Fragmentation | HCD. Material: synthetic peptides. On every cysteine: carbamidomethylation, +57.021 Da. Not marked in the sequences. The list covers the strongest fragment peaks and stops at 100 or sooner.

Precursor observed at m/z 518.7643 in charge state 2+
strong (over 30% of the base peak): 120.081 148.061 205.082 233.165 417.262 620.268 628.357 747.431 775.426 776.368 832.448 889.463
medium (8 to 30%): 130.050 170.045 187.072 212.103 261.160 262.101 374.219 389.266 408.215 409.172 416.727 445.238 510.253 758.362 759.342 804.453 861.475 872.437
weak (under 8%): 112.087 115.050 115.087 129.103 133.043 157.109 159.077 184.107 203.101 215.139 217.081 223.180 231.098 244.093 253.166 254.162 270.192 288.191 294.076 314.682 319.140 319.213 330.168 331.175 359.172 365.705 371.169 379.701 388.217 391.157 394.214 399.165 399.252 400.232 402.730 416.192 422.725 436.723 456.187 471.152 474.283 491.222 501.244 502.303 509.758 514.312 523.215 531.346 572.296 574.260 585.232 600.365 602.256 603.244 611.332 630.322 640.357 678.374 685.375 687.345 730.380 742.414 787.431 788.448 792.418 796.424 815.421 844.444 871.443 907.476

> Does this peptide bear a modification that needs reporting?
The answer is no.

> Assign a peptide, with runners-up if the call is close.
{"FLRPNFGGE": "98%"}

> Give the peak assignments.
m/z 148.061: y1 +E
m/z 205.082: y2 +G
m/z 262.101: y3 +G
m/z 409.172: y4 +F
m/z 523.215: y5 +N
m/z 620.268: y6 +P
m/z 776.368: y7 +R
m/z 261.160: b2 +FL
m/z 417.262: b3 +R
m/z 514.312: b4 +P
m/z 628.357: b5 +N
m/z 314.682: b5^2
m/z 775.426: b6 +F
m/z 388.217: b6^2
m/z 832.448: b7 +G
m/z 416.727: b7^2
m/z 889.463: b8 +G
m/z 445.238: b8^2
m/z 130.050: y1-H2O
m/z 187.072: y2-H2O
m/z 244.093: y3-H2O
m/z 391.157: y4-H2O
m/z 602.256: y6-H2O
m/z 603.244: y6-NH3
m/z 758.362: y7-H2O
m/z 759.342: y7-NH3
m/z 399.252: b3-H2O
m/z 400.232: b3-NH3
m/z 611.332: b5-NH3
m/z 379.701: b6-NH3^2
m/z 815.421: b7-NH3
m/z 408.215: b7-NH3^2
m/z 872.437: b8-NH3
m/z 436.723: b8-NH3^2
m/z 233.165: a2
m/z 389.266: a3
m/z 600.365: a5
m/z 747.431: a6
m/z 804.453: a7
m/z 861.475: a8
m/z 509.758: precursor-H2O^2
m/z 510.253: precursor-NH3^2
m/z 115.050: internal-GG
m/z 184.107: internal-PN-CO
m/z 212.103: internal-PN
m/z 254.162: internal-RP
m/z 270.192: internal-LR
m/z 319.140: internal-NFG
m/z 359.172: internal-PNF
m/z 416.192: internal-PNFG
m/z 112.087: imm(R-NH3)
m/z 120.081: imm(F)

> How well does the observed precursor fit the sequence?
Calculation gives m/z 518.7642, hence an error of +0.3 ppm.

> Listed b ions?
b2, b3, b4, b5, b6, b7 and b8.

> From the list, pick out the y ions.
y1, y2, y3, y4, y5, y6 and y7.

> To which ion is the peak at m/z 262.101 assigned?
m/z 262.101 represents y3, namely the last 3 residues (GGE), charge 1+.